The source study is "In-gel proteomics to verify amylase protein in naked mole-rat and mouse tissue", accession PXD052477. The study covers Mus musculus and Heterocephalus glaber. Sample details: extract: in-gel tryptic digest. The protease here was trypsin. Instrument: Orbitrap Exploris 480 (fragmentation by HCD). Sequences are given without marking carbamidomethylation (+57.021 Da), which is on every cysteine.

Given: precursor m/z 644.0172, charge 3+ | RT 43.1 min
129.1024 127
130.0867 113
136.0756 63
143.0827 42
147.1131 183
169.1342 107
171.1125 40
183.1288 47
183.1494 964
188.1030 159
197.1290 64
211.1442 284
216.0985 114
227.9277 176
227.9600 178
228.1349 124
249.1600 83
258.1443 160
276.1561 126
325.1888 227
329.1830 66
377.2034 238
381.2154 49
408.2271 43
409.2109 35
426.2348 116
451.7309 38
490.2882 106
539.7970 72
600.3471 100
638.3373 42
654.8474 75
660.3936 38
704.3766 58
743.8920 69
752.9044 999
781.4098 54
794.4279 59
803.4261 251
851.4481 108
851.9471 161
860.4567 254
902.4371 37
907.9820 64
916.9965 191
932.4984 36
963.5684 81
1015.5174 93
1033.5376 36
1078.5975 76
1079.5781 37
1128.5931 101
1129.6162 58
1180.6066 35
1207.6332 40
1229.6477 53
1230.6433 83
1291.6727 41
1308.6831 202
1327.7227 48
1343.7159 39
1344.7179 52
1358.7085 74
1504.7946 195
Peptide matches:
#1 PLNTPVTEDRFGILTEK (0.99)
Formula: C86H140N22O28; Calculated monoisotopic mass: 1929.0207 Da; Bond coverage: 14 of 16; Neutral mass: 1929.030 Da
Labelled peaks: [(147.11, "y1"), (276.16, "y2"), (377.20, "y3"), (490.29, "y4"), (660.39, "y6"), (963.57, "y8"), (1078.60, "y9"), (539.80, "y9++"), (1207.63, "y10"), (1308.68, "y11"), (654.85, "y11++"), (704.38, "y12++"), (1504.79, "y13"), (752.90, "y13++"), (803.43, "y14++"), (860.46, "y15++"), (917.00, "y16++"), (211.14, "b2"), (325.19, "b3"), (426.23, "b4"), (129.10, "y1-H2O"), (130.09, "y1-NH3"), (258.14, "y2-H2O"), (1291.67, "y11-NH3"), (743.89, "y13-H2O++"), (794.43, "y14-H2O++"), (851.45, "y15-H2O++"), (851.95, "y15-NH3++"), (907.98, "y16-H2O++"), (408.23, "b4-H2O"), (409.21, "b4-NH3"), (183.15, "a2"), (638.34, "parent-NH3+++"), (169.13, "int PV-CO"), (171.11, "int GI"), (188.10, "int NT-CO"), (197.13, "int PV"), (216.10, "int NT"), (228.13, "int LN"), (329.18, "int LNT")]